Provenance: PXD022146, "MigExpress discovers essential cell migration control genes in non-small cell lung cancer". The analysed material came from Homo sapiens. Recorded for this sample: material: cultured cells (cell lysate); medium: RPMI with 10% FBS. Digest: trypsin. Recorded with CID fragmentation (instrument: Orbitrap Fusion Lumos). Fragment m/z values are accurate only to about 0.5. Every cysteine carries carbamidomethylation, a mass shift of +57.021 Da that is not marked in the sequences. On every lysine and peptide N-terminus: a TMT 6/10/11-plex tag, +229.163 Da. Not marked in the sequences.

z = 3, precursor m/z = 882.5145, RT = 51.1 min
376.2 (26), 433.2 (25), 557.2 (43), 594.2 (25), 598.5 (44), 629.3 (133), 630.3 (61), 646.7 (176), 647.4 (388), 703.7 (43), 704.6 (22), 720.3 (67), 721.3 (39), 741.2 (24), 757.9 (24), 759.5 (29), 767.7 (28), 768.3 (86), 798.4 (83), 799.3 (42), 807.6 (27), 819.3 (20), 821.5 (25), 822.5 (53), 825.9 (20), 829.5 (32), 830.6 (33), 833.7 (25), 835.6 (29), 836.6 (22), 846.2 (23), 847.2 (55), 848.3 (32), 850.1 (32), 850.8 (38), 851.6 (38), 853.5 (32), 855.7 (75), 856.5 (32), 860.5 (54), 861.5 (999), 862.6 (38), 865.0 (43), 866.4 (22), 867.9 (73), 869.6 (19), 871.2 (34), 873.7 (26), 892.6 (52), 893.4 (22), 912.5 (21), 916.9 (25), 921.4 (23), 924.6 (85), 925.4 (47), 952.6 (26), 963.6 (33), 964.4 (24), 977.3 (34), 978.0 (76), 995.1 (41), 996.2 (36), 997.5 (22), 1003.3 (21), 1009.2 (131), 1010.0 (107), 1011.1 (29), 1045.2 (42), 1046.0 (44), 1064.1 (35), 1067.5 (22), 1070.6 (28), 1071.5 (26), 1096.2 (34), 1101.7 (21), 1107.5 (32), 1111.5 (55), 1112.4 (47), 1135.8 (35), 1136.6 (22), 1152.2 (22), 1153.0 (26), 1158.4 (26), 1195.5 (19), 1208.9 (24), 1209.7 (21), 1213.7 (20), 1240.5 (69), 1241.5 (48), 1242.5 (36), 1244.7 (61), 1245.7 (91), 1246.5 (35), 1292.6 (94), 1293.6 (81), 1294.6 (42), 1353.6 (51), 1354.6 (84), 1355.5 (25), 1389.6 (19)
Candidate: TLIYYLDEIPPKFSMK
Estimated probability: 0.90
Could also be: none
Mods: only the fixed ones | Formula: C118[13C]12H204N21[15N]3O31S | Precursor error: +2.2 ppm | Matched intensity: 17% | Neutral mass: 2644.522 Da
Fragment ions:
- 376.2: y1
- 557.2: b3
- 594.2: y3
- 646.7: y7^2
- 720.3: b4
- 721.3: b4 M+1
- 741.2: y4
- 768.3: y9^2
- 1111.5: b7
- 1112.4: b7 M+1
- 1195.5: y6
- 1240.5: b8
- 1241.5: b8 M+1
- 1292.6: y7
- 1293.6: y7 M+1
- 1353.6: b9